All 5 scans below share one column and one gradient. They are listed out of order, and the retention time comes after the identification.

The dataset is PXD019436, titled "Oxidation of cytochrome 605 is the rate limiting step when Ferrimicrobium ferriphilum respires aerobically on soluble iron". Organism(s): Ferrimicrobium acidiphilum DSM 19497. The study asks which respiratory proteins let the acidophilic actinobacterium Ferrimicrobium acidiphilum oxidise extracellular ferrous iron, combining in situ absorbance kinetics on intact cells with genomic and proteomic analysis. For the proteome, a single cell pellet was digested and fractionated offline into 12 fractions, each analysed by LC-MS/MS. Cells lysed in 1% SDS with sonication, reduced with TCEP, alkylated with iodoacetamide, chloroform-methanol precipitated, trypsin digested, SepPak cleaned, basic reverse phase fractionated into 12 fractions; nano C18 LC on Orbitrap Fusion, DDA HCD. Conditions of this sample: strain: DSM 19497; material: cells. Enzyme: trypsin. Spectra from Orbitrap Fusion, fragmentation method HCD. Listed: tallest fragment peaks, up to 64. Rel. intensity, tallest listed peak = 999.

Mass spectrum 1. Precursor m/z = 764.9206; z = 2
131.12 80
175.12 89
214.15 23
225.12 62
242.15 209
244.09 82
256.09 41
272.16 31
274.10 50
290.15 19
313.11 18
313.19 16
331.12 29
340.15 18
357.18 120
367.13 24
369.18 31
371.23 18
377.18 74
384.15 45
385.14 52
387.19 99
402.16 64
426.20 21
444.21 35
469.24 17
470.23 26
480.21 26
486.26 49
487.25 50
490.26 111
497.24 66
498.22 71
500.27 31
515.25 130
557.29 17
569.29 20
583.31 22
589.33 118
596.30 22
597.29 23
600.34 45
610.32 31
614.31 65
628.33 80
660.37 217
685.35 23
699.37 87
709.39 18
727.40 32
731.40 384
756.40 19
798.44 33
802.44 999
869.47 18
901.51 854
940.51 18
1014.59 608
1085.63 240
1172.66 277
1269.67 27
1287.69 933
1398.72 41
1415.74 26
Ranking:
1) IQDSALVAAAVLSDR (99%)
Peak annotations:
131.12 80 ?
175.12 89 y1
214.15 23 a2
225.12 62 b2-NH3
242.15 209 b2
244.09 82 QD internal
256.09 41 DSA-H2O internal
272.16 31 SAL internal
274.10 50 DSA internal
290.15 19 y2
313.11 18 QDS-H2O internal
313.19 16 VAAA internal
331.12 29 QDS internal
340.15 18 b3-NH3
357.18 120 b3
367.13 24 ?
369.18 31 ?
371.23 18 SALV internal
377.18 74 y3
384.15 45 ?
385.14 52 ?
387.19 99 DSAL internal
402.16 64 QDSA internal
426.20 21 b4-H2O
444.21 35 b4
469.24 17 ?
470.23 26 ?
480.21 26 ?
486.26 49 ?
487.25 50 a5
490.26 111 y4
497.24 66 b5-H2O
498.22 71 b5-NH3
500.27 31 ?
515.25 130 b5
557.29 17 ?
569.29 20 ?
583.31 22 ?
589.33 118 y5
596.30 22 ?
597.29 23 ?
600.34 45 a6
610.32 31 b6-H2O
614.31 65 ?
628.33 80 b6
660.37 217 y6
685.35 23 ?
699.37 87 y14-H2O²⁺
709.39 18 b7-H2O
727.40 32 b7
731.40 384 y7
756.40 19 precursor-NH3²⁺
798.44 33 b8
802.44 999 y8
869.47 18 b9
901.51 854 y9
940.51 18 b10
1014.59 608 y10
1085.63 240 y11
1172.66 277 y12
1269.67 27 y13-H2O
1287.69 933 y13
1398.72 41 y14-NH3
1415.74 26 y14
RT: 35.7 min

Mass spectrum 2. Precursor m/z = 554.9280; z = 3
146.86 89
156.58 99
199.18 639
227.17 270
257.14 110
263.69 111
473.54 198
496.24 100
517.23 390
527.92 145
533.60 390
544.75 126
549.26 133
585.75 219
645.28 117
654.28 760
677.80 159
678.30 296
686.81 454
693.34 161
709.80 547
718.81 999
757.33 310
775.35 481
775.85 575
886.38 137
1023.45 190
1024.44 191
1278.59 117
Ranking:
1) LLEHFHEGNM(ox)TYR (99%)
Peak annotations:
146.86 89 ?
156.58 99 ?
199.18 639 a2
227.17 270 b2
257.14 110 ?
263.69 111 ?
473.54 198 ?
496.24 100 ?
517.23 390 y12³⁺
527.92 145 ?
533.60 390 precursor-CH4SO³⁺
544.75 126 ?
549.26 133 precursor-NH3³⁺
585.75 219 y9²⁺
645.28 117 y10-H2O²⁺
654.28 760 y10²⁺
677.80 159 ?
678.30 296 ?
686.81 454 y11-CH4SO²⁺
693.34 161 y6-CH4SO
709.80 547 y11-H2O²⁺
718.81 999 y11²⁺
757.33 310 y6
775.35 481 y12²⁺
775.85 575 y12²⁺+i
886.38 137 y7
1023.45 190 y8
1024.44 191 y8+i
1278.59 117 ?
RT: 21.5 min

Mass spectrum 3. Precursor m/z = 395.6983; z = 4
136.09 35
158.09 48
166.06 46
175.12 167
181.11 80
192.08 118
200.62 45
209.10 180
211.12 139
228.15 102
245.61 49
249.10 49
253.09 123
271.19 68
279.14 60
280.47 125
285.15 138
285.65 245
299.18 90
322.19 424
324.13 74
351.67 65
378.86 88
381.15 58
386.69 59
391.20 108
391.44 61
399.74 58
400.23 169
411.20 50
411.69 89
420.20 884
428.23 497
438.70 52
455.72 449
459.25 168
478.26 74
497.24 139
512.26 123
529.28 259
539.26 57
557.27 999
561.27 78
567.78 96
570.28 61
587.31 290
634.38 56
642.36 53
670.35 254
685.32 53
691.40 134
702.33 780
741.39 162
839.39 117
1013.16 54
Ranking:
1) ARAEELAHDQHFR (99%)
Peak annotations:
136.09 35 ?
158.09 48 y1-NH3
166.06 46 ?
175.12 167 y1
181.11 80 AH-CO internal
192.08 118 ?
200.62 45 ?
209.10 180 AH internal
211.12 139 b2-NH3
228.15 102 b2
245.61 49 ?
249.10 49 ?
253.09 123 HD internal
271.19 68 a3
279.14 60 b5²⁺
280.47 125 y6³⁺
285.15 138 ?
285.65 245 y4-NH3²⁺
299.18 90 b3
322.19 424 y2
324.13 74 AHD internal
351.67 65 y5²⁺
378.86 88 ?
381.15 58 HDQ internal
386.69 59 ?
391.20 108 precursor-H2O⁴⁺
391.44 61 precursor-NH3⁴⁺
399.74 58 ?
400.23 169 a4
411.20 50 b4-NH3
411.69 89 y6-NH3²⁺
420.20 884 y6²⁺
428.23 497 b4
438.70 52 ?
455.72 449 y7²⁺
459.25 168 y3
478.26 74 ?
497.24 139 b9²⁺
512.26 123 y8²⁺
529.28 259 a5
539.26 57 b5-H2O
557.27 999 b5
561.27 78 b10²⁺
567.78 96 y9-H2O²⁺
570.28 61 y4-NH3
587.31 290 y4
634.38 56 ?
642.36 53 a6
670.35 254 b6
685.32 53 ?
691.40 134 ?
702.33 780 y5
741.39 162 b7
839.39 117 y6
1013.16 54 ?
RT: 19.0 min

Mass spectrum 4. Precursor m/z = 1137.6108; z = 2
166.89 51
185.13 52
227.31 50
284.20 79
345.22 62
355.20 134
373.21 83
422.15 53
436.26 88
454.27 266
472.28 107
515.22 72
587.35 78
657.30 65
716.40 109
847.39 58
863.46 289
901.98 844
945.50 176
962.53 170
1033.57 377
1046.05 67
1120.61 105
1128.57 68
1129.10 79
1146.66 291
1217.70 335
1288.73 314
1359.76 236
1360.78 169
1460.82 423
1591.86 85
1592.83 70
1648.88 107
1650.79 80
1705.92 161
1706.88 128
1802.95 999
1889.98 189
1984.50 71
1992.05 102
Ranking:
1) LAVTSPGGMTAAAIAVFEELGLR (99%)
Peak annotations:
166.89 51 ?
185.13 52 b2
227.31 50 ?
284.20 79 b3
345.22 62 y3
355.20 134 ?
373.21 83 ?
422.15 53 ?
436.26 88 ?
454.27 266 b5-H2O
472.28 107 b5
515.22 72 ?
587.35 78 y5
657.30 65 ?
716.40 109 y6
847.39 58 ?
863.46 289 y7
901.98 844 y18²⁺
945.50 176 y19²⁺
962.53 170 y8
1033.57 377 y9
1046.05 67 ?
1120.61 105 ?
1128.57 68 b13
1129.10 79 precursor-NH3²⁺
1146.66 291 y10
1217.70 335 y11
1288.73 314 y12
1359.76 236 y13
1360.78 169 ?
1460.82 423 y14
1591.86 85 y15
1592.83 70 ?
1648.88 107 y16
1650.79 80 ?
1705.92 161 y17
1706.88 128 ?
1802.95 999 y18
1889.98 189 y19
1984.50 71 ?
1992.05 102 ?
RT: 55.3 min

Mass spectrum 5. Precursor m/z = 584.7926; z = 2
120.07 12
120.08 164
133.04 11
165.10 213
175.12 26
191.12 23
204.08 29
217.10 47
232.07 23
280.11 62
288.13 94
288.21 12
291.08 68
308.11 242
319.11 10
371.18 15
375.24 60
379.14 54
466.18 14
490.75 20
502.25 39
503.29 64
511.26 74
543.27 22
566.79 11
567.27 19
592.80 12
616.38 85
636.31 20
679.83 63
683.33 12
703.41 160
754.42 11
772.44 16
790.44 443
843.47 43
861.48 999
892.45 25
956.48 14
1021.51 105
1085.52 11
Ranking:
1) FC(cam)ASSLQSIR (99%)
Peak annotations:
120.07 12 ?
120.08 164 Imm-F
133.04 11 Imm-C(cam)
165.10 213 ?
175.12 26 y1
191.12 23 ?
204.08 29 C(cam)A-CO internal
217.10 47 ?
232.07 23 C(cam)A internal
280.11 62 a2
288.13 94 ?
288.21 12 y2
291.08 68 ?
308.11 242 b2
319.11 10 C(cam)AS internal
371.18 15 ?
375.24 60 y3
379.14 54 b3
466.18 14 b4
490.75 20 ?
502.25 39 y9-H2O²⁺
503.29 64 y4
511.26 74 y9²⁺
543.27 22 ?
566.79 11 ?
567.27 19 ?
592.80 12 ?
616.38 85 y5
636.31 20 ?
679.83 63 ?
683.33 12 ?
703.41 160 y6
754.42 11 ?
772.44 16 ?
790.44 443 y7
843.47 43 y8-H2O
861.48 999 y8
892.45 25 ?
956.48 14 ?
1021.51 105 y9
1085.52 11 ?
RT: 27.2 min